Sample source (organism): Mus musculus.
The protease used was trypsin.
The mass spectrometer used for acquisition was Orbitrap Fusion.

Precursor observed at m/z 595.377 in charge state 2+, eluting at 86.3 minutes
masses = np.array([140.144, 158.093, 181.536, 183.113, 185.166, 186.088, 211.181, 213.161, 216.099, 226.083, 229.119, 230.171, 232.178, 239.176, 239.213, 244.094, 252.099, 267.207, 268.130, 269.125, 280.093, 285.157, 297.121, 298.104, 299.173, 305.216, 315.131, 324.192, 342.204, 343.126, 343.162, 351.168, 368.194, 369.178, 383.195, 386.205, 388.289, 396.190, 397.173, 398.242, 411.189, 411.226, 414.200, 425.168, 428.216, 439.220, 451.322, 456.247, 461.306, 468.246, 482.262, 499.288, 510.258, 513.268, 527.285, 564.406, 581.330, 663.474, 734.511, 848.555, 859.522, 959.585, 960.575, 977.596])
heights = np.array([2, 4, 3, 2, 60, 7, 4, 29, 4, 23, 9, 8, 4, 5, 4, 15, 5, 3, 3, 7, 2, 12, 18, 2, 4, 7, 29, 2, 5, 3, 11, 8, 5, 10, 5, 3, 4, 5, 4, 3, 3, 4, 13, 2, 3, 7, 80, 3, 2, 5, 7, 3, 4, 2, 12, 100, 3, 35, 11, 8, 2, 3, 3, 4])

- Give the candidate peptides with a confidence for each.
  LVENAVLK[+304.2071] - 99%

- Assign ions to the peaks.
  y1 (451.322) | y2 (564.406) | y3 (663.474) | y4 (734.511) | y5 (848.555) | y6 (977.596) | b2 (213.161) | b3 (342.204) | b4 (456.247) | b5 (527.285) | y6-H2O (959.585) | y6-NH3 (960.575) | b3-H2O (324.192) | b4-NH3 (439.220) | b5-NH3 (510.258) | a2 (185.166) | a5 (499.288) | internal NA-CO (158.093) | internal NA (186.088) | internal EN-CO (216.099) | internal EN-H2O (226.083) | internal VE (229.119) | internal EN (244.094) | internal NAV (285.157) | internal ENA-H2O (297.121) | internal ENA (315.131) | internal VEN (343.162) | internal NAVL (398.242) | internal VENA (414.200) | tag ion (305.216)

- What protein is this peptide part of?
  A-kinase anchor protein 7 isoform alpha (Akap7, O55074), residues 36 to 43.